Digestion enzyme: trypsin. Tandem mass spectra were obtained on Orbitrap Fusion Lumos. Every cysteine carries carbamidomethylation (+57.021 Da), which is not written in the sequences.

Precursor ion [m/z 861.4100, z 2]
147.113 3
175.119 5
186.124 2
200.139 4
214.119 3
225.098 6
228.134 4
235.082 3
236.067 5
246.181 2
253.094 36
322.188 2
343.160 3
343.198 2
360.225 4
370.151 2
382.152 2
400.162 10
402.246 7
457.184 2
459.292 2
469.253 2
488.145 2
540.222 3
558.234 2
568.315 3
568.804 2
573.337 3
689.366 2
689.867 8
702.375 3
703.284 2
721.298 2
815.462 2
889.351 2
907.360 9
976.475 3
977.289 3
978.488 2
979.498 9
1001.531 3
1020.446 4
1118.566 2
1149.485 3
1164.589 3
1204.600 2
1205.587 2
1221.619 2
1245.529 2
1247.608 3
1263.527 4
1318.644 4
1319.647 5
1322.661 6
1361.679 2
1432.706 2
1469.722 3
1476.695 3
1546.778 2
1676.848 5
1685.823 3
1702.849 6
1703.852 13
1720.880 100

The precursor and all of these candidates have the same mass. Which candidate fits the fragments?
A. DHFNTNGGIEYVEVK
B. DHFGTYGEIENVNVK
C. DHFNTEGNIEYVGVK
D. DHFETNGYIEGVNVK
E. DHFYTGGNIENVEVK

B
b and y ions matched in the spectrum: 6 for A, 20 for B, 6 for C, 9 for D and 8 for E.

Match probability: 99%
Annotation: y1 (147.113), a2 (225.098), b2-H2O (235.082), y2 (246.181), b2 (253.094), int(ENV) (343.160), y3-NH3 (343.198), y3 (360.225), b3-H2O (382.152), b3 (400.162), b4 (457.184), y4 (459.292), b5-H2O (540.222), b5 (558.234), y5 (573.337), y6 (702.375), b6-H2O (703.284), b6 (721.298), y7 (815.462), b8-H2O (889.351), b8 (907.360), y9 (1001.531), b9 (1020.446), b10 (1149.485), y10 (1164.589), b11-H2O (1245.529), b11 (1263.527), y12 (1322.661), y13 (1469.722)